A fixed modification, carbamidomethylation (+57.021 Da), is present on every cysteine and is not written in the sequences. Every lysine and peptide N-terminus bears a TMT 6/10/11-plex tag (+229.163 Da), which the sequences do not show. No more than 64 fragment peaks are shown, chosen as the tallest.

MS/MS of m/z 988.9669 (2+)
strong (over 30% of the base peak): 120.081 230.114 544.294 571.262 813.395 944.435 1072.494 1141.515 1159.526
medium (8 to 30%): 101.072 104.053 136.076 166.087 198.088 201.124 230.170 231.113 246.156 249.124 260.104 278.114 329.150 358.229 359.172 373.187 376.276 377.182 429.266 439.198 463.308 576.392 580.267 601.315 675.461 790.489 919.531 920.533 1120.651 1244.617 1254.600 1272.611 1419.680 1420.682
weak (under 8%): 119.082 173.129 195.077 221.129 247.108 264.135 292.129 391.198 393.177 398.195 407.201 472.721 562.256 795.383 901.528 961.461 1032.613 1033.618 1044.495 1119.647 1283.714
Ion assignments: y1 166.087; y2 329.150; b1 358.229; b2 429.266; b3 544.294; b4 601.315; b6 813.395; b7 944.435; b8 1072.494; b9 1159.526; b10 1272.611; b11 1419.680; y3-H2O 439.198; b6-H2O 795.383; b9-H2O 1141.515; b10-H2O 1254.600; a8 1044.495; a10 1244.617; SL-CO internal 173.129; SL internal 201.124; FT-CO internal 221.129; TQ internal 230.114; FT-H2O internal 231.113; FT internal 249.124; MQ internal 260.104; QY-CO internal 264.135; QY internal 292.129; FTQ-H2O internal 359.172; FTQ internal 377.182; TQY internal 393.177; imm. Q 101.072; imm. M 104.053; imm. F 120.081; imm. Y 136.076; whole tag 230.170; b11 13C 1420.682
What it could be:
1. QADGPDMQSLFTQYF	0.99
Modifications: only the fixed ones; Formula: C86[13C]4H130N19[15N]O28S; Monoisotopic mass: 1975.9189 Da; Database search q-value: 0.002; Taxon: Mus musculus; Neutral mass: 1975.919 Da; Termini: one end was not made by the enzyme

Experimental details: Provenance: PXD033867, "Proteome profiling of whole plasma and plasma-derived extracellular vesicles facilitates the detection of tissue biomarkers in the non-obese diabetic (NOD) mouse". The material is from Mus musculus. The sample: strain: NOD; fraction: HiRIEF fraction 01. The proteins had been digested by trypsin. Run on Q Exactive HF, fragmented with HCD.